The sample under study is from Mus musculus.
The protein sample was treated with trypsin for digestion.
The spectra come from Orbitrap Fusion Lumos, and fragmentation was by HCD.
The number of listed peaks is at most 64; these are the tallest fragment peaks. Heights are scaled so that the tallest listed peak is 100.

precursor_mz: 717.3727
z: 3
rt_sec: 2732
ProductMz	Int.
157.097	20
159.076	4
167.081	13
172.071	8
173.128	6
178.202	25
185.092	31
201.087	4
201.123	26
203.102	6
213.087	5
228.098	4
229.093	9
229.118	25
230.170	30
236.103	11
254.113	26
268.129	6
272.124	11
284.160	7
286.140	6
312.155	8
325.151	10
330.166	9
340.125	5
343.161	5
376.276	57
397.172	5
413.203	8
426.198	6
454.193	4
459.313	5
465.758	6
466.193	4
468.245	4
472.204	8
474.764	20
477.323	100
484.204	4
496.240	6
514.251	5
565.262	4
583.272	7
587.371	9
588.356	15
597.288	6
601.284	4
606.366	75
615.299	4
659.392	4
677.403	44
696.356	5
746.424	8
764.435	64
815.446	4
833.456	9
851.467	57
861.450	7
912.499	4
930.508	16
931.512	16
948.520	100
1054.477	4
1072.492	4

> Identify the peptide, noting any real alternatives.
#1 VETTTSLENGGLPSSAETK(tmt) (99%)

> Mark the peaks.
157.10 → internal PS-CO
159.08 → internal SA
167.08 → internal PS-H2O
172.07 → internal NG
185.09 → internal PS
201.09 → internal AE
201.12 → a2
203.10 → internal TT
229.09 → internal NGG
229.12 → b2
230.17 → tag ion
254.11 → internal PSS-H2O
272.12 → internal PSS
312.16 → b3-H2O
330.17 → b3
343.16 → internal PSSA
376.28 → y1
413.20 → b4-H2O
459.31 → y2-H2O
465.76 → y7-H2O++
472.20 → internal PSSAE
474.76 → y7++
477.32 → y2
514.25 → b5-H2O
588.36 → y3-H2O
601.28 → b6-H2O
606.37 → y3
659.39 → y4-H2O
677.40 → y4
746.42 → y5-H2O
764.44 → y5
833.46 → y6-H2O
851.47 → y6
930.51 → y7-H2O
931.51 → y7-H2O iso1
948.52 → y7

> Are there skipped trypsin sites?
The peptide contains none.

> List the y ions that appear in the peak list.
y1, y2, y3, y4, y5, y6 and y7.

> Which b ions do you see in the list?
b2 and b3.

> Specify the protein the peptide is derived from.
Clustered mitochondria protein homolog (Cluh, Q5SW19), residues 636 to 654.